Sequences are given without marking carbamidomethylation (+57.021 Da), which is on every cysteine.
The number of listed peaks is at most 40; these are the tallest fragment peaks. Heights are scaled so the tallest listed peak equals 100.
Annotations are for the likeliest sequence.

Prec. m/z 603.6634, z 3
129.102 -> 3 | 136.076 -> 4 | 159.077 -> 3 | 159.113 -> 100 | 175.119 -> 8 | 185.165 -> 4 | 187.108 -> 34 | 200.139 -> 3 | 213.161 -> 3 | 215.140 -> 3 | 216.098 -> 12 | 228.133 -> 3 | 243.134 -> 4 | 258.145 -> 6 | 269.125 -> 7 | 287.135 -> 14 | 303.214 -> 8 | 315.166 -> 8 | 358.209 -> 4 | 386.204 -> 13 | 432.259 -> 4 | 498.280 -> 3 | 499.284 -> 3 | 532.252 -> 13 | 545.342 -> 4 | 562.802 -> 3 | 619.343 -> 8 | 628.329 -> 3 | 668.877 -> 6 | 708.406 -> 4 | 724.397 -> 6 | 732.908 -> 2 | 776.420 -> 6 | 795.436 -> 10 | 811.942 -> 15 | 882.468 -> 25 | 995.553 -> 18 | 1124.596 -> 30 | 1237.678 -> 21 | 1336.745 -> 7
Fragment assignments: 175.119 (y1 +R) | 303.214 (y2 +K) | 432.259 (y3 +E) | 545.342 (y4 +L) | 708.406 (y5 +Y) | 795.436 (y6 +S) | 882.468 (y7 +S) | 995.553 (y8 +L) | 498.280 (y8^2) | 1124.596 (y9 +E) | 562.802 (y9^2) | 1237.678 (y10 +I) | 619.343 (y10^2) | 1336.745 (y11 +V) | 668.877 (y11^2) | 732.908 (y12^2 +Q) | 776.420 (y13^2 +S) | 811.942 (y14^2 +A) | 187.108 (b2 +SV) | 258.145 (b3 +A) | 724.397 (y12-NH3^2) | 159.113 (a2) | 159.077 (internal AS) | 185.165 (internal VI-CO) | 200.139 (internal QV-CO) | 213.161 (internal VI) | 215.140 (internal IE-CO) | 216.098 (internal SQ) | 228.133 (internal QV) | 243.134 (internal IE) | 269.125 (internal ASQ-H2O) | 287.135 (internal ASQ) | 315.166 (internal SQV) | 386.204 (internal VASQ) | 136.076 (imm Y)
Possible peptides:
- SVASQVIELSSYLEKR (confidence 99%)
PTMs: none
Chemical formula: C79H133N21O27
Monoisotopic mass: 1807.9680 Da
Explained intensity: 94%
Backbone bonds with an ion: 14 of 15
From protein: ATP synthase subunit alpha (Esi_0026_0111, D8LJM3)
Species: Ectocarpus siliculosus
Neutral mass: 1807.968 Da
Peptide ends: one end was not made by the enzyme

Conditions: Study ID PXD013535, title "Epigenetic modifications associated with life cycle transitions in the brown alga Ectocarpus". The sample is from Ectocarpus siliculosus. Experimental condition: strain: Ec32; material: histones from isolated nuclei; extract: acid-extracted histones, SDS-PAGE gel band, protease digest. Proteolytic enzyme: trypsin. The peptide ions were fragmented by HCD; the mass spectrometer was Q Exactive HF-X.